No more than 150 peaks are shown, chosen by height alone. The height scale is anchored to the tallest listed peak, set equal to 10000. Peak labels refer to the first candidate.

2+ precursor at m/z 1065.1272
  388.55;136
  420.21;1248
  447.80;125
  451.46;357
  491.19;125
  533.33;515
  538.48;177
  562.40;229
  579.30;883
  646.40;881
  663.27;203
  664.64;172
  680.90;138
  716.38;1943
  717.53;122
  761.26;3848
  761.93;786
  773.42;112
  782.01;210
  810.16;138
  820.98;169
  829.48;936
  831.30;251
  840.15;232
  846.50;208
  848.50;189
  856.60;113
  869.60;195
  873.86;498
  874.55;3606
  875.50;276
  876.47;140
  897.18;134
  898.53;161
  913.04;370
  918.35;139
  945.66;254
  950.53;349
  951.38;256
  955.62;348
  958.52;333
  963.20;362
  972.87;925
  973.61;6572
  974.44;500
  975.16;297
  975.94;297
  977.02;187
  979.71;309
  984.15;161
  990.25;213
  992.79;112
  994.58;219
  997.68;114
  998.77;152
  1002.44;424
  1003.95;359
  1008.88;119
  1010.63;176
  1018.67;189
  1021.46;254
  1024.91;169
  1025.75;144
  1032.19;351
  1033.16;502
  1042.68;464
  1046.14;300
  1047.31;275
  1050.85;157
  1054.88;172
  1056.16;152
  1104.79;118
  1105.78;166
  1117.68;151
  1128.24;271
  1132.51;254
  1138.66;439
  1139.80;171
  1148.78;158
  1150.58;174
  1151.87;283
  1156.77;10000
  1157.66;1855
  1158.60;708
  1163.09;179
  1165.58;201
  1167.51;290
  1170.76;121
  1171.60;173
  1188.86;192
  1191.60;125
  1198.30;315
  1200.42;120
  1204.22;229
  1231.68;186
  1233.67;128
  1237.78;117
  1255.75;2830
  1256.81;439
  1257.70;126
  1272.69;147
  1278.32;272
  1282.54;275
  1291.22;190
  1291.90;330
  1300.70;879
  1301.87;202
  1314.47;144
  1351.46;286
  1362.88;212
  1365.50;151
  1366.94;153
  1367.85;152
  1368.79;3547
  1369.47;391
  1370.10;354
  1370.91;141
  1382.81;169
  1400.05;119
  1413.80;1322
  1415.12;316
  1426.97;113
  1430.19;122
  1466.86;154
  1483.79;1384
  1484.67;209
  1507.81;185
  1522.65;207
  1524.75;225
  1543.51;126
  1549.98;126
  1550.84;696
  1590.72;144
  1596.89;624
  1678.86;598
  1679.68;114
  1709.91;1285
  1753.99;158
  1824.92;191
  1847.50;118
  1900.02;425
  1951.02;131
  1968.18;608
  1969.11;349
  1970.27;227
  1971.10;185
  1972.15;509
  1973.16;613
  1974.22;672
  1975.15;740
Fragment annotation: 579.30 is y_2; 716.38 is y_3; 829.48 is y_4; 958.52 is y_5; 1156.77 is y_7; 1255.75 is y_8; 1368.79 is y_9; 1483.79 is y_10; 1596.89 is y_11; 1709.91 is y_12; 420.21 is b_1; 533.33 is b_2; 646.40 is b_3; 761.26 is b_4; 874.55 is b_5; 973.61 is b_6; 1300.70 is b_9; 1413.80 is b_10; 1550.84 is b_11; 1678.86 is b_12; 562.40 is y_2-NH3; 1138.66 is y_7-H2O; 955.62 is b_6-H2O; 846.50 is a_5; 945.66 is a_6; 717.53 is y_3 isotope; 875.50 is b_5 isotope; 974.44 is b_6 isotope; 1139.80 is y_7-H2O isotope; 1157.66 is y_7 isotope; 1256.81 is y_8 isotope; 1301.87 is b_9 isotope; 1484.67 is y_10 isotope; 1679.68 is b_12 isotope
Match: (tmtpro)-DILDIVPTEIHQK(tmtpro)
Reliability: 0.99
Other contenders: n/a
Monoisotopic mass: 2128.2389 Da; Matched intensity: 63%; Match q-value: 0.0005; Neutral mass: 2128.240 Da; Order not shown by the fragments: P7-T8

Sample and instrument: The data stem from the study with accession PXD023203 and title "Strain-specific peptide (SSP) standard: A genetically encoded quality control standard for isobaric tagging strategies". Source species: Mus musculus. Mouse liver proteins digested with trypsin, peptides labelled with TMTpro 16-plex, pooled 1:1 across channels, C18 SPE; Orbitrap Eclipse LC-MS with hrMS2, SPS-MS3 or RTS-MS3 acquisition, with or without FAIMS. Conditions of this sample: material: liver; mixed channels: liver from 8 mouse strains (129S1/SvImJ, A/J, C57BL/6J, CAST/EiJ, NOD/ShiLtJ, NZO/HlLtJ, PWK/PhJ, WSB/EiJ). The digest was prepared with trypsin. MS2 spectra: CID, acquired on Orbitrap Eclipse. MS2 resolution: low (0.5 m/z tolerance).